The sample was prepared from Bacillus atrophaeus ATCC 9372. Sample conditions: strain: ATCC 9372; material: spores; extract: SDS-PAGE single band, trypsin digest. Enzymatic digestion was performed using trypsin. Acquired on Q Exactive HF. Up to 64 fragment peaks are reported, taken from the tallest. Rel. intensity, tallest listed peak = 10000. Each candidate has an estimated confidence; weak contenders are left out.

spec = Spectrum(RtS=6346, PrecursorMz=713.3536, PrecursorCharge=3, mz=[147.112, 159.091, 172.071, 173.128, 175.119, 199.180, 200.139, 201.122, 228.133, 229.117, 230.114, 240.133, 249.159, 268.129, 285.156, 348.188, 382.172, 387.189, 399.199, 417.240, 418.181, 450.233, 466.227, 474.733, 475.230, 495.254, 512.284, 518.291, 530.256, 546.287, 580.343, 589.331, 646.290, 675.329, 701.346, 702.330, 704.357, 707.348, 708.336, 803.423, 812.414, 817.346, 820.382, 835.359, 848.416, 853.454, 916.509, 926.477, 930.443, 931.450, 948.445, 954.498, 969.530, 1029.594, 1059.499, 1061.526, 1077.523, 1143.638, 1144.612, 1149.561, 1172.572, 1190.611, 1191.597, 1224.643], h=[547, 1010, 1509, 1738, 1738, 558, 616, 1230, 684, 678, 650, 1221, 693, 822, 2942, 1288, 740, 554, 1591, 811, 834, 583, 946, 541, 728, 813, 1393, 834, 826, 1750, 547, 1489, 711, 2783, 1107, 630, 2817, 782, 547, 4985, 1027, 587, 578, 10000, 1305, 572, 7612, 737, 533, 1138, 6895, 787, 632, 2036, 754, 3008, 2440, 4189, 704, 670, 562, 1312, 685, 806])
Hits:
1. ASVEKGEFTQLIC(+57.02)EELER, 0.99
PTMs: carbamidomethylation on C13; Molecular formula: C91H148N24O33S; Monoisotopic mass: 2137.0361 Da; Matched intensity: 47%; Backbone bonds with an ion: 11 of 17; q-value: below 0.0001; Protein: YpiF (BATR1942_09155, A0ABM5LXV1); Taxon: Bacillus atrophaeus
Interpreted peaks: y1 +R at 175.12, y3 +LE at 417.24, y4 +E at 546.29, y5 +E at 675.33, y6 +C(+57.02) at 835.36, y6²⁺ at 418.18, y7 +I at 948.45, y7²⁺ at 474.73, y8 +L at 1061.53, b4 at 387.19, b7 +KGE at 701.35, b8 +F at 848.42, b9²⁺ +T at 475.23, b10 +Q at 1077.52, b11 +L at 1190.61, y6-H2O at 817.35, y7-H2O at 930.44, b3-H2O at 240.13, b9-H2O at 931.45, b9-H2O²⁺ at 466.23, b10-H2O at 1059.50, b10-H2O²⁺ at 530.26, parent-H2O³⁺ at 707.35, int. VE-CO at 201.12, int. VE at 229.12, int. TQ at 230.11